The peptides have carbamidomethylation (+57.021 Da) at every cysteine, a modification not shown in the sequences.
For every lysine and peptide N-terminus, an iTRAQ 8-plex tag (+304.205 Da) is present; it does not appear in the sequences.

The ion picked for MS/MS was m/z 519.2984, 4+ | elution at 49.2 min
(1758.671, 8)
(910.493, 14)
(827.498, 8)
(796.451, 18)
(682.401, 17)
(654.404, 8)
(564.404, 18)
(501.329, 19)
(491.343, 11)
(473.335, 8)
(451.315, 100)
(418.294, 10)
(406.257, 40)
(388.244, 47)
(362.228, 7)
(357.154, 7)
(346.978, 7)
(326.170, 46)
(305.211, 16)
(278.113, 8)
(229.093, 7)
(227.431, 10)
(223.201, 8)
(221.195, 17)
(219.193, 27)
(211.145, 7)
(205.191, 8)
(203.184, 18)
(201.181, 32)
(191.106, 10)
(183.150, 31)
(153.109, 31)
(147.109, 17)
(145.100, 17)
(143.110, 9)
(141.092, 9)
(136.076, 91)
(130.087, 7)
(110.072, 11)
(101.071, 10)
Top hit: TLYNNQPIDFLK
Confidence in the match: confident
Calculated mass: 2073.1720 Da
Precursor error: -3.6 ppm
Share of listed intensity explained: 58%
Measured neutral mass: 2073.164 Da
Assignments:
imm(Q)	101.071
imm(Y)	136.076
PI-CO internal	183.150
PI internal	211.145
NN internal	229.093
YN internal	278.113
tag ion	305.211
PID internal	326.170
b1	406.257
y1	451.315
a2	491.343
b2-H2O	501.329
y2	564.404
a3	654.404
b3	682.401
b4	796.451
b5	910.493

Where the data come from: Material from Capra hircus was analysed. Recorded for this sample: strain: Anhui white goat; material: ovary; itraq mix: prepubertal and pubertal ovaries. Proteolysis was carried out with trypsin. The experiment used Q Exactive HF as its mass spectrometer.